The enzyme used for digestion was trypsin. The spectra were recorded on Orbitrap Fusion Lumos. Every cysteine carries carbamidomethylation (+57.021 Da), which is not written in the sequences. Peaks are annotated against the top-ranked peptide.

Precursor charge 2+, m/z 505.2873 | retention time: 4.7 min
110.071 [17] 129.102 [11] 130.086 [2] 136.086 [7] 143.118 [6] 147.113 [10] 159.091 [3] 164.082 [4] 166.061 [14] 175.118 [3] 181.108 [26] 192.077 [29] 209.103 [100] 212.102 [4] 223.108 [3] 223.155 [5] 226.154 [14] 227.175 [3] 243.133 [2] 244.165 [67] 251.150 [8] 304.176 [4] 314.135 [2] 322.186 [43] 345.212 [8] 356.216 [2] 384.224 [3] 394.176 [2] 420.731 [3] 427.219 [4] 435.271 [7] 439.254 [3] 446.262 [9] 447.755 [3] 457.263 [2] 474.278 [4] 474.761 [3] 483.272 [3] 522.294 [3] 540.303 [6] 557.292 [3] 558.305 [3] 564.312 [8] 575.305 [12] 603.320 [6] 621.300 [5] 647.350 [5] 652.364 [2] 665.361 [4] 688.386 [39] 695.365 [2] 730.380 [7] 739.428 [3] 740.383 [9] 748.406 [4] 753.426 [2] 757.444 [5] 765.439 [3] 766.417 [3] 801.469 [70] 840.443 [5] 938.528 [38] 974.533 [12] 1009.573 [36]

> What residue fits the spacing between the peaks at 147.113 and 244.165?
The spacing of 97.052 matches proline (P), whose residue mass is 97.053.

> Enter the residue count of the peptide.
Number of residues: 9.

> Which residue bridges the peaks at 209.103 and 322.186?
The peaks are 113.083 apart, matching leucine or isoleucine (L/I) with residue mass 113.084.

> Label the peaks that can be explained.
110.071 is immonium H | 129.102 is y1-H2O | 130.086 is y1-NH3 | 147.113 is y1 | 181.108 is a2 | 209.103 is b2 | 223.155 is internal HL-CO | 226.154 is y2-H2O | 227.175 is internal LL | 243.133 is internal LE | 244.165 is y2 | 251.150 is internal HL | 304.176 is b3-H2O | 322.186 is b3 | 345.212 is y3 | 356.216 is internal LLE | 435.271 is b4 | 446.262 is y4 | 457.263 is internal LLET | 557.292 is y5-H2O | 564.312 is b5 | 575.305 is y5 | 647.350 is b6-H2O | 665.361 is b6 | 688.386 is y6 | 801.469 is y7 | 938.528 is y8

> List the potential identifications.
AHLLETTPK, probability 0.99

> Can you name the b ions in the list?
b2, b3, b4, b5 and b6.

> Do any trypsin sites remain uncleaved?
No site was missed.